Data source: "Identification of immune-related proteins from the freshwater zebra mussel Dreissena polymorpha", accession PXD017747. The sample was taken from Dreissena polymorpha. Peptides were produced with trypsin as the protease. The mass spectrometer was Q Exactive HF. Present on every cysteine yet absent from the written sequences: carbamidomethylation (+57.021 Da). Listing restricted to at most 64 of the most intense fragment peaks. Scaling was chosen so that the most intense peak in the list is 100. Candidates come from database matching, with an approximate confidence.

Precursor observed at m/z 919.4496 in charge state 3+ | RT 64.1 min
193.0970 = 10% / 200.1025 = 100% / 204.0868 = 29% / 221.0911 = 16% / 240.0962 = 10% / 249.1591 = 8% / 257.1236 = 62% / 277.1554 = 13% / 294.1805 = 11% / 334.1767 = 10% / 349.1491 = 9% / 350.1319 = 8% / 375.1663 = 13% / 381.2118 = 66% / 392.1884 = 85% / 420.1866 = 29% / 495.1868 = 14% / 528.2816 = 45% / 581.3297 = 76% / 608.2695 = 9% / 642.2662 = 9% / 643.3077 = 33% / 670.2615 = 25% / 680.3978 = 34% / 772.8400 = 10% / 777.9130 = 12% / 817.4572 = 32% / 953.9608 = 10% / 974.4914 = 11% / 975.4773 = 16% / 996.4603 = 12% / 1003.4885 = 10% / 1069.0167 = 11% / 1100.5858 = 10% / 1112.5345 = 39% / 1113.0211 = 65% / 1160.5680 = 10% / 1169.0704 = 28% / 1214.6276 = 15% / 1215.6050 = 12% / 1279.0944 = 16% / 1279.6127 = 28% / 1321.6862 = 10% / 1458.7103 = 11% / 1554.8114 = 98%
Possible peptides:
  AQGYISMGDAAHPKDNPWHVSLFSK (very high, 99%)
Calculated monoisotopic mass: 2755.3177 Da
Precursor mass error: +3.4 ppm
Explained intensity: 59%
Bond coverage: 13 of 24
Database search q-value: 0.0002
Protein: Uncharacterized protein (DPMN_121836, A0A9D4GNJ1)
Position in protein: 177-201
Observed mass: 2755.327 Da
Stretches of unproven order: A1-Q2, G8-H12, P13-D15, P17-W18, S21-L22, F23-K25
Fragment assignments: int GY-CO 193.0970; b2 200.1025; int GY 221.0911; b3-NH3 240.0962; int YI-CO 249.1591; b3 257.1236; int YI 277.1554; int GYI 334.1767; int QGY 349.1491; y3 381.2118; b4 420.1866; y5 581.3297; y6 680.3978; y13++ 777.9130; y7 817.4572; y18++ 1003.4885; y19++ 1069.0167; y9 1100.5858; y20++ 1112.5345; y21-NH3++ 1160.5680; y21++ 1169.0704; y10 1214.6276; y13 1554.8114